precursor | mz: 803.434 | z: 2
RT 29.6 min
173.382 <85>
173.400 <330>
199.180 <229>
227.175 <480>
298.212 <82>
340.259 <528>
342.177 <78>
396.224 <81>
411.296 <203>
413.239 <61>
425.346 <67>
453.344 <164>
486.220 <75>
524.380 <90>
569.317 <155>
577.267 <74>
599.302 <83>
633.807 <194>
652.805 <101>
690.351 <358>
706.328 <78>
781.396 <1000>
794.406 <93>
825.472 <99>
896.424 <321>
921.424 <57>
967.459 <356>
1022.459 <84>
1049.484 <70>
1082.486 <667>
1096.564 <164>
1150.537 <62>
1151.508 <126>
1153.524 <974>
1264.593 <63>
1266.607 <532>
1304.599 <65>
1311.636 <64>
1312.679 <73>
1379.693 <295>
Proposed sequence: IIILADADPDGSHIR (0.99)
Formula: C70H116N20O23 | Calculated mass: 1604.8522 Da | Intensity explained: 79% | Cleavages seen: 8 of 14 | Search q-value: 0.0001 | From protein: DNA topoisomerase (ATP-hydrolyzing) (gyrBR, A0A0D8FW09) | Protein positions: 501-515 | Species: Ferrimicrobium acidiphilum | Observed mass: 1604.853 Da
Ion assignments:
y5	569.317
y7	781.396
y8	896.424
y9	967.459
y10	1082.486
y11	1153.524
y11^2+	577.267
y12	1266.607
y12^2+	633.807
y13	1379.693
y13^2+	690.351
b2	227.175
b3	340.259
b4	453.344
b5	524.380
b8	825.472
a2	199.180
a4	425.346
internal ILA	298.212
internal IILA	411.296
internal ILAD	413.239

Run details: The biological material was derived from Ferrimicrobium acidiphilum DSM 19497. Recorded for this sample: run type: fraction series; strain: DSM 19497; material: cells; fraction: basic reverse phase fraction 09. Proteolysis was carried out with trypsin. Peptides were fragmented with HCD and the spectra were recorded on Orbitrap Fusion.